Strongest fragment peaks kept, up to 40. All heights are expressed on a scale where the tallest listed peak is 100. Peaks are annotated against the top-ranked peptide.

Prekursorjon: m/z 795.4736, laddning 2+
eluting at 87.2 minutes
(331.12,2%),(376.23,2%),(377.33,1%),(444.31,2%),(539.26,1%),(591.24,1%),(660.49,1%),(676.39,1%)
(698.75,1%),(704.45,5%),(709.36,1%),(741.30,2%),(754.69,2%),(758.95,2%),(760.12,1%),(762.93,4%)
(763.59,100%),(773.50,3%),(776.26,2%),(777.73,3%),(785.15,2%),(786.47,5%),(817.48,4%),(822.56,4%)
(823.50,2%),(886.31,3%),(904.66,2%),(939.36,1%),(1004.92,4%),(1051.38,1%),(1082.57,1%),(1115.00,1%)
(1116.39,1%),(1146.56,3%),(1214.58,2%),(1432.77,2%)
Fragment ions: 704.45 b4; 786.47 p-H2O²⁺; 817.48 b5; 886.31 y5; 1146.56 y7; 773.50 y4; 376.23 y1; 1214.58 b8; 444.31 b2; 539.26 y2
Hits:
1. [TMT6plex]-TIFIISM[Oxidation]YK[TMT6plex] (near certain, 99%)
Modifications: a TMT 6/10/11-plex tag on the N-terminus, oxidation on M7 and a TMT 6/10/11-plex tag on K9
Monoisotopic mass: 1588.9304 Da
Matched intensity: 18%
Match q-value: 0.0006
Source protein: Interleukin-18 (IL18, Q14116)
Protein's organism: Homo sapiens
Measured neutral mass: 1588.933 Da
Order not fixed by the main ion series: T1-I2, F3-I4, S6-M7

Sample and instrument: organism=Homo sapiens. Exploratory study of the host proteome in bronchoalveolar lavage fluid supernatant from tuberculosis patients, comparing active pretreatment TB cases with clinically cured patients at the end of standard 6-month therapy (one of whom later relapsed). All ten patient samples were multiplexed in a single TMT 10-plex set and fractionated into 10 fractions before LC-MS. The sample: material: bronchoalveolar lavage fluid supernatant; mixed groups: active TB pretreatment and end of treatment in one TMT set; extract: albumin and IgG depleted, C18 StageTip fractionated peptides; fraction: fraction 10. The peptides result from digestion with trypsin. MS instrument: Orbitrap Fusion Lumos | fragmentation: CID. Fragments were measured at unit resolution, so match them within 0.5 m/z.